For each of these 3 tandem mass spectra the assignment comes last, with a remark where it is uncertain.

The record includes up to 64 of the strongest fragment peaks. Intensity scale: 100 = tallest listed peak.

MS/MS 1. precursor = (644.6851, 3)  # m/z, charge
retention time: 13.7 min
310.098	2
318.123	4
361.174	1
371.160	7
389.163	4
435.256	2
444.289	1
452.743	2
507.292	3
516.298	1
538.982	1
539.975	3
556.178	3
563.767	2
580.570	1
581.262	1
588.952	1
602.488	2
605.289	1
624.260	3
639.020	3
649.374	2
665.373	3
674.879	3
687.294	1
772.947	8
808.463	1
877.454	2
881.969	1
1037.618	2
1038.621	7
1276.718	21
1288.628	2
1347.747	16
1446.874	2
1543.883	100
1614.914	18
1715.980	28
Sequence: SETAPVAPAAPAPAEKTPVK
Probability: 90%
Molecular formula: C86H142N22O28
Calculated mass: 1931.0364 Da
Error: -1.5 ppm
Cleavages seen: 8 of 19
Peak identities:
- b4-H2O, 371.160
- b4, 389.163
- y8^2, 435.256
- y4, 444.289
- internal PVAPAA, 507.292
- parent-NH3^3, 639.020
- y14-H2O^2, 665.373
- b10-H2O, 877.454
- y10, 1037.618
- y13, 1276.718
- y14, 1347.747
- y16, 1543.883
- y17, 1614.914
- y18, 1715.980

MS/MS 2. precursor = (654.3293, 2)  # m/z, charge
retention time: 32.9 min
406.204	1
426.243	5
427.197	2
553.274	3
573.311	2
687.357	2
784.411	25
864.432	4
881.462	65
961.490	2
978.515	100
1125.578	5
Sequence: (pyro)-QAFPPPNFPGPR
Probability: 99%
Molecular formula: C63H86N16O15
Calculated mass: 1306.6459 Da
Error: -1.4 ppm
Cleavages seen: 7 of 11
Peak identities:
- y4, 426.243
- b4, 427.197
- internal PPPNF, 553.274
- y5, 573.311
- y6, 687.357
- y7, 784.411
- y8-NH3, 864.432
- y8, 881.462
- y9-NH3, 961.490
- y9, 978.515
- y10, 1125.578

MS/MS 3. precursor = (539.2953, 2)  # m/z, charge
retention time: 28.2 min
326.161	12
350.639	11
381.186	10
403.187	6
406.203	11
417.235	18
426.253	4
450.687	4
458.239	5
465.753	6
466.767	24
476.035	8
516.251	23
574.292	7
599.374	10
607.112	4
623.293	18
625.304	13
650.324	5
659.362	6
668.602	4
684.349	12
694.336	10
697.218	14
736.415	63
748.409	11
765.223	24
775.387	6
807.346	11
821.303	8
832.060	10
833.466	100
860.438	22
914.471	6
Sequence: none found

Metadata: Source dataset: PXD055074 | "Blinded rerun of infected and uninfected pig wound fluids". Taxonomy: Sus scrofa domesticus. Proteins were cut into peptides with trypsin. Instrument of acquisition: timsTOF HT.